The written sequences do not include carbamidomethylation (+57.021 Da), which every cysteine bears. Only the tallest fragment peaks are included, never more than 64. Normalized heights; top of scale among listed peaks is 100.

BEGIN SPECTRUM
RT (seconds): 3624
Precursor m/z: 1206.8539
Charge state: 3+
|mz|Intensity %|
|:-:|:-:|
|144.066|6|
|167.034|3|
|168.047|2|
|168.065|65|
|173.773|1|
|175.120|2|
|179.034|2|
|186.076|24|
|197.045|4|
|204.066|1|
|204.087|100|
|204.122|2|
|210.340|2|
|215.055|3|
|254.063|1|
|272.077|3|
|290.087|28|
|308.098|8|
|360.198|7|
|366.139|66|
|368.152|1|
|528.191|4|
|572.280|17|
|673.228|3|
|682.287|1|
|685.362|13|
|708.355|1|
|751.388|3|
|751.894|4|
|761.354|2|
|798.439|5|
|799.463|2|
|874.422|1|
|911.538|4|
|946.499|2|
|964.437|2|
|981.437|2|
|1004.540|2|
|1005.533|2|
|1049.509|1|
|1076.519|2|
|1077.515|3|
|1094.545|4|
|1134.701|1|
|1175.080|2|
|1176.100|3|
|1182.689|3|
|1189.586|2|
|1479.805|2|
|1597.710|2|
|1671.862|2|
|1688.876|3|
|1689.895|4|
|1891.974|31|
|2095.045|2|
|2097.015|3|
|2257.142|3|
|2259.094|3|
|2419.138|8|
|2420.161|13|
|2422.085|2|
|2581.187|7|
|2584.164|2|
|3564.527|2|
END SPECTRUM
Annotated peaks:
144.066 oxonium HexNAc fragment
168.065 oxonium HexNAc-2H2O
175.120 y1
186.076 oxonium HexNAc-H2O
204.087 oxonium HexNAc
290.087 oxonium NeuGc-H2O
308.098 oxonium NeuGc
360.198 y3
366.139 oxonium HexHexNAc
528.191 oxonium Hex2HexNAc
572.280 y5
685.362 y6
761.354 b8-NH3
798.439 y7
874.422 b9-NH3
911.538 y8
946.499 Y1^2
1004.540 b10
1182.689 y11
1688.876 Y0
1891.974 Y1
2095.045 Y2
2257.142 Y3
2419.138 Y4
2420.161 Y4 M+1
2581.187 Y5
Possible peptides:
1. YTGN(HexNAc4Hex5NeuGc1)ASALLILPDQGR (good)
Molecular formula: C147H240N26O78; Share of listed intensity explained: 83%; Protein match: Serine protease inhibitor A3K (Serpina3k, P07759); Protein positions: 267-282; Organism: Mus musculus; Precursor neutral mass: 3617.540 Da

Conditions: Sample source (organism): Mus musculus. The peptides result from digestion with trypsin. How were the spectra acquired? On Q Exactive HF, using HCD.